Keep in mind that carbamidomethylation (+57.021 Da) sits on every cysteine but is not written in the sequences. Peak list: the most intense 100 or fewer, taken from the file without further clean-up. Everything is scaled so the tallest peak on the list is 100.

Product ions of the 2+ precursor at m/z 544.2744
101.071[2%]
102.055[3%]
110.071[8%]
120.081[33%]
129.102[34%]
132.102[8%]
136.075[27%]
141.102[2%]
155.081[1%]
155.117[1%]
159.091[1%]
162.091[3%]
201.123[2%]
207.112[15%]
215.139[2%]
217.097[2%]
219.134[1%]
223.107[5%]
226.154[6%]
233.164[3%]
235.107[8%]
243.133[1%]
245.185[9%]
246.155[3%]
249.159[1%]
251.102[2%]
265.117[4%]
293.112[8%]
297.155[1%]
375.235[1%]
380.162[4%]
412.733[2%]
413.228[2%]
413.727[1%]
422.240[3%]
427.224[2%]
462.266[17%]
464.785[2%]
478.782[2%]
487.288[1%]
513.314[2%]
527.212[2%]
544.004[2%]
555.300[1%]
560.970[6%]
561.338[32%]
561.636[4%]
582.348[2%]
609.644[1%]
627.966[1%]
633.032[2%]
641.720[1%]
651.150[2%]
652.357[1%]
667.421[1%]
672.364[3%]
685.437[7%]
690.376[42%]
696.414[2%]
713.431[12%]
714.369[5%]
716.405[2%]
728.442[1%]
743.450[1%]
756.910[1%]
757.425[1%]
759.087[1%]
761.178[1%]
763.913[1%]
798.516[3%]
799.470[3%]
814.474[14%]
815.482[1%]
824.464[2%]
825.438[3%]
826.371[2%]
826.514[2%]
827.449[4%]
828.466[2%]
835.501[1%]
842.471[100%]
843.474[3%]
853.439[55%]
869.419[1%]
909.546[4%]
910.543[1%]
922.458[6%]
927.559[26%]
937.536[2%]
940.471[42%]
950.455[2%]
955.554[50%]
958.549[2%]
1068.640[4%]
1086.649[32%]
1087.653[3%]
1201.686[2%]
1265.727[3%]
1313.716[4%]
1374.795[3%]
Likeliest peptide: FSYEVSRSL (confidence 0.99)
Molecular formula: C49H74N12O16
Error: -0.3 ppm
Backbone bonds with an ion: 8 of 8
Neutral mass: 1086.534 Da
Stretches of unproven order: none
Assigned peaks:
mz,ion
132.102,y1
219.134,y2
375.235,y3
462.266,y4
561.338,y5
690.376,y6
853.439,y7
427.224,y7²⁺
940.471,y8
235.107,b2
527.212,b4
869.419,b7
201.123,y2-H2O
672.364,y6-H2O
922.458,y8-H2O
217.097,b2-H2O
380.162,b3-H2O
207.112,a2
223.107,internal-SY-CO
251.102,internal-SY
265.117,internal-YE-CO
293.112,internal-YE
102.055,E immonium
120.081,F immonium
136.075,Y immonium

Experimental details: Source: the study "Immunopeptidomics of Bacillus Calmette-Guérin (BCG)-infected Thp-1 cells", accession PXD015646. The sample: organism: Homo sapiens infected with Mycobacterium bovis BCG; strain: THP-1; material: macrophage-like cells (PMA-differentiated); treatment: infection with BCG-GFP; extract: HLA class I-bound peptides (W6/32 immunoprecipitation); fraction: pooled even HPLC fractions. There was no protease digestion in this experiment. Mass spectrometer used: Orbitrap Fusion Lumos.